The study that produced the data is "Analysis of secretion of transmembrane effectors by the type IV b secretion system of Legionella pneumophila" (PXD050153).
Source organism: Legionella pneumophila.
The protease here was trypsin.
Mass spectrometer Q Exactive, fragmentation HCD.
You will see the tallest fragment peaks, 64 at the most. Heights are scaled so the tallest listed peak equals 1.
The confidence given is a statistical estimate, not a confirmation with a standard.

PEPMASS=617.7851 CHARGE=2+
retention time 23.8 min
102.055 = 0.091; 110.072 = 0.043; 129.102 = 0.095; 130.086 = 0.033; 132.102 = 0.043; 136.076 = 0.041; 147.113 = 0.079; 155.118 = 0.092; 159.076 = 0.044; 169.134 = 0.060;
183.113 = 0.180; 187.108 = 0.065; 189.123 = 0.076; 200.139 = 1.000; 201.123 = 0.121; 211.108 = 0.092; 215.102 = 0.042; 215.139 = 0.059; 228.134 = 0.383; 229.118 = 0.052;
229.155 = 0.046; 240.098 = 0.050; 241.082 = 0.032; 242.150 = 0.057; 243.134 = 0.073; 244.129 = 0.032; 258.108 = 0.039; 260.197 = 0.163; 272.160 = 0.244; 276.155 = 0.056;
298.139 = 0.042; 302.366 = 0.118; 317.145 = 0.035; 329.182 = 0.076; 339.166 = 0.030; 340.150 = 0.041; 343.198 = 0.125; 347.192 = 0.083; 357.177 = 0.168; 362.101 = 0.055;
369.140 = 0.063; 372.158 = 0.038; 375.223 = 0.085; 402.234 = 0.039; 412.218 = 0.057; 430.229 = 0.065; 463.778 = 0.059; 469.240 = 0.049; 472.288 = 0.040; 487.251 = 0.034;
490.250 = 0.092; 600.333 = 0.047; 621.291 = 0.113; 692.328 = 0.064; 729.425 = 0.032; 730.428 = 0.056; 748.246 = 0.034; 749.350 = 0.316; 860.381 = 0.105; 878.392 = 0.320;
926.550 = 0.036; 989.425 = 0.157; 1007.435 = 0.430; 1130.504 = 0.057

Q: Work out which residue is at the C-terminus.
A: Lysine, symbol K.

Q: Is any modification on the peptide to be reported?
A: Yes, the peptide carries deamidation on N8.

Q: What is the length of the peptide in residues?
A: The peptide has 11 residues.

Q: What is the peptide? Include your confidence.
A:
1. NLEEGAMN(+0.98)DLK	firm, 99%

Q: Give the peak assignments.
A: E immonium = 102.055 | y1-H2O = 129.102 | y1-NH3 = 130.086 | y1 = 147.113 | a2 = 200.139 | int. DL-CO = 201.123 | b2-NH3 = 211.108 | int. LE-CO = 215.139 | b2 = 228.134 | int. DL = 229.118 | int. EGA-H2O = 240.098 | int. LE = 243.134 | int. EGA = 258.108 | y2 = 260.197 | a3 = 329.182 | b3-H2O = 339.166 | b3-NH3 = 340.150 | b3 = 357.177 | int. MN(+0.98)D = 362.101 | y3 = 375.223 | y4 = 490.250 | y5 = 621.291 | y6 = 692.328 | y7 = 749.350 | y8-H2O = 860.381 | y8 = 878.392 | y9-H2O = 989.425 | y9 = 1007.435

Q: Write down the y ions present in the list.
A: y1, y2, y3, y4, y5, y6, y7, y8 and y9.

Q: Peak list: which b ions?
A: b2 and b3.

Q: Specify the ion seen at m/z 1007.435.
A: What appears at m/z 1007.435 is y9, namely the last 9 residues (EEGAMNDLK), charge 1+.